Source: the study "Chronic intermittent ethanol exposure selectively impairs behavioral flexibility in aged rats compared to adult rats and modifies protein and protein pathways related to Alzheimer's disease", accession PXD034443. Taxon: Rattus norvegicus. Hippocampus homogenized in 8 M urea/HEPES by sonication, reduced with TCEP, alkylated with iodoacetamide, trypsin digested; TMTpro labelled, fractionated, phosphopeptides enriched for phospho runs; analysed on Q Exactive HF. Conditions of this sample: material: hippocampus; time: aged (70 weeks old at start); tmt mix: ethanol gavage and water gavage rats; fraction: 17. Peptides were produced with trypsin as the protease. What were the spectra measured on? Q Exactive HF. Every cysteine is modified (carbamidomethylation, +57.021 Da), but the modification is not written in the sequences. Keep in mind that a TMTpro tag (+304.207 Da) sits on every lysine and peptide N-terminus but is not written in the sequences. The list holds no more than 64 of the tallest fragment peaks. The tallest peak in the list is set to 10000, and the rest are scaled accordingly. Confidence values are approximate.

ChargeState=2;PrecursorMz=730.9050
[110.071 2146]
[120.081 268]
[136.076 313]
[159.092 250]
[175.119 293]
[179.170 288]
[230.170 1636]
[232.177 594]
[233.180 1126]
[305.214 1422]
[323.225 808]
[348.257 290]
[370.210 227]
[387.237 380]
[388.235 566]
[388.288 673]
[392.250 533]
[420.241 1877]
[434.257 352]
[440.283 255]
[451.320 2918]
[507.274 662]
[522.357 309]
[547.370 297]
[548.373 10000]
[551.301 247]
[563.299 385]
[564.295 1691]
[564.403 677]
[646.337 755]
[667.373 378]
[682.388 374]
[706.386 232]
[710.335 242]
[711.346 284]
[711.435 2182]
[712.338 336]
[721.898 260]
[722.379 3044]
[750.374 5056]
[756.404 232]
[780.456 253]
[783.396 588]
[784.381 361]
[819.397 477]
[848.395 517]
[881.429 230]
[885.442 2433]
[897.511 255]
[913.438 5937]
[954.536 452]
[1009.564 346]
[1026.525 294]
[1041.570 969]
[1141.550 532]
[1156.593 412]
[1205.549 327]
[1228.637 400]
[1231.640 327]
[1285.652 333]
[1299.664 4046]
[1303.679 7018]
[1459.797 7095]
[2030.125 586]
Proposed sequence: DSGWYPK
P(correct): 99%
Elemental formula: C56[13C]14H103N11[15N]4O18; Theoretical neutral mass: 1459.7957 Da; Error: -0.1 ppm; Share of listed intensity explained: 51%; Bonds covered: 6 of 6; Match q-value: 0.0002; Protein: 3-oxoacyl-[acyl-carrier-protein] synthase, mitochondrial (Oxsm, G3V6R7); Position in protein: 129-135; Precursor neutral mass: 1459.795 Da; Order taken from the database: none
Peaks accounted for: 136.08: imm(Y) | 159.09: imm(W) | 305.21: tag ion | 392.25: a1 | 420.24: b1 | 451.32: y1 | 507.27: b2 | 548.37: y2 | 564.30: b3 | 711.44: y3 | 721.90: precursor-H2O 2+ | 722.38: a4 | 750.37: b4 | 885.44: a5 | 897.51: y4 | 913.44: b5 | 954.54: y5 | 1041.57: y6